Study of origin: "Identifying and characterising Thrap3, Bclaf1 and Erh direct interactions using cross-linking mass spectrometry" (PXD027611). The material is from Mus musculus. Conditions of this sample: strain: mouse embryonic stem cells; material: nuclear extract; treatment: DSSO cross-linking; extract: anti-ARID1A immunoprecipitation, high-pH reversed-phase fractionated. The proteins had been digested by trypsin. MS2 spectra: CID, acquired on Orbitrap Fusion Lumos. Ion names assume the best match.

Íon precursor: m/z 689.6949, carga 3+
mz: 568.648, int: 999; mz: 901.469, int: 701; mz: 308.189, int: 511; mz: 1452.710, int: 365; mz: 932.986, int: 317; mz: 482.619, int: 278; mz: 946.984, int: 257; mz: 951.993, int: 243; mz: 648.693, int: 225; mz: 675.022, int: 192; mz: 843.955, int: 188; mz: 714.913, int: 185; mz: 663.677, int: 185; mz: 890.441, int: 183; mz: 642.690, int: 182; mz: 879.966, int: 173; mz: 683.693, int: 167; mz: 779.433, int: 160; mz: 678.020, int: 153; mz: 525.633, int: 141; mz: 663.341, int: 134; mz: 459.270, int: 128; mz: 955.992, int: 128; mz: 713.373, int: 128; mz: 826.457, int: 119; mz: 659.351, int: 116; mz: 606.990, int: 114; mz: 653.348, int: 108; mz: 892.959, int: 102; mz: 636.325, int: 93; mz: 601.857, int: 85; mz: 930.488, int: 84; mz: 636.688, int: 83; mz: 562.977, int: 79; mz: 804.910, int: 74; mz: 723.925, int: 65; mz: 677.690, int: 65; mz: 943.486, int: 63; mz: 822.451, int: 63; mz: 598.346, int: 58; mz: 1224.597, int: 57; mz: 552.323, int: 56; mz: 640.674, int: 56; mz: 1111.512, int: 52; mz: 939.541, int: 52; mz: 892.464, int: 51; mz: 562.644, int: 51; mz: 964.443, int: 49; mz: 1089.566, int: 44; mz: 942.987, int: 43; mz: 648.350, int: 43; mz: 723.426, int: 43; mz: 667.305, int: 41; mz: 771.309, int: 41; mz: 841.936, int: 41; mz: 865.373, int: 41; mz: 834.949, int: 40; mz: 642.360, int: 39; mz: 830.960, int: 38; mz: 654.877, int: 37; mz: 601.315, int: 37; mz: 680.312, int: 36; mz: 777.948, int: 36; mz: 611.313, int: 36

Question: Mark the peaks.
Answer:
459.270	y4
308.189	y5^2 +R
552.323	y9^2
601.857	y10^2 +V
723.426	y12^2 +SR
568.648	y14^3 +EE
606.990	y15^3 +D
640.674	y16^3 +T
865.373	b7
964.443	b8 +V
1111.512	b9 +F
1224.597	b10 +L
1452.710	b12 +LD
804.910	b13^2 +R
890.441	b15^2 +GN
946.984	b16^2 +I
598.346	y5-NH3
713.373	y6-NH3
826.457	y7-NH3
939.541	y8-NH3
714.913	y12-NH3^2
779.433	y13-NH3^2
843.955	y14-NH3^2
901.469	y15-NH3^2
951.993	y16-NH3^2
683.693	p-H2O^3
723.925	y12^2 M+1

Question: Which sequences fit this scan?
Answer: {"FTDEESRVFLLDRGNIR": 0.99}